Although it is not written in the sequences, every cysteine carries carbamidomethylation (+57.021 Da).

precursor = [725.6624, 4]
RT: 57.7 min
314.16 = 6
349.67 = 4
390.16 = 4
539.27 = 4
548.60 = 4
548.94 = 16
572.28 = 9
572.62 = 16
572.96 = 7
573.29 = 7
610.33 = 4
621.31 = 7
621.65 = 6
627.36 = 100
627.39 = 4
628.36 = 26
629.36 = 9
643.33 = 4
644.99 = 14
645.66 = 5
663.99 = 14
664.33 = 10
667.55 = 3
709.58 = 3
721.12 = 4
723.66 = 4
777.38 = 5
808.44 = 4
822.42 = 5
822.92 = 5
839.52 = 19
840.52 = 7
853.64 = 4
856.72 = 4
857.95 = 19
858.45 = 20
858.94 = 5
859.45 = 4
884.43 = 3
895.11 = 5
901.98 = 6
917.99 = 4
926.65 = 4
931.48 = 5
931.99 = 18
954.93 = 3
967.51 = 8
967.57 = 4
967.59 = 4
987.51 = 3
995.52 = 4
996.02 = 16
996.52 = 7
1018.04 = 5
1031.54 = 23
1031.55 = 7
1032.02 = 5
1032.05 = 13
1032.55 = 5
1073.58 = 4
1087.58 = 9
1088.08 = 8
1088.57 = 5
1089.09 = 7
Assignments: {"627.36": "y5+", "839.52": "y7+ +LV", "967.51": "y9+ +GA", "1018.04": "y19++", "548.94": "b14+++", "858.45": "b15++ +A", "572.62": "b15+++", "931.99": "b16++ +F", "996.02": "b18++ +AG", "664.33": "b18+++", "1087.58": "b20++ +AL", "1031.54": "b19++ or a9+", "840.52": "y7+ isotope"}
Peptide matches: {"FRVSEVFHGRLAMLAFAGALVPELLR": "90%"}
Mods: none
Matched intensity: 46%
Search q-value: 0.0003
Precursor neutral mass: 2898.620 Da
Stretches of unproven order: F1-F7, H8-L14, P22-R26

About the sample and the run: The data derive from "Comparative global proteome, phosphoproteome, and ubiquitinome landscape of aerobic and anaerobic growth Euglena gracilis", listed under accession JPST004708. Species sampled: Euglena gracilis. Experimental condition: strain: NIES-48; material: cells; treatment: aerobic; medium: nitrogen-free modified Cramer-Myers medium pH 3.5; extract: K-epsilon-GG ubiquitin remnant peptide enrichment; method: timsTOF HT, 60 min gradient, DDA. The digest was prepared with trypsin. Fragment masses are of low resolution, good to about 0.5 m/z.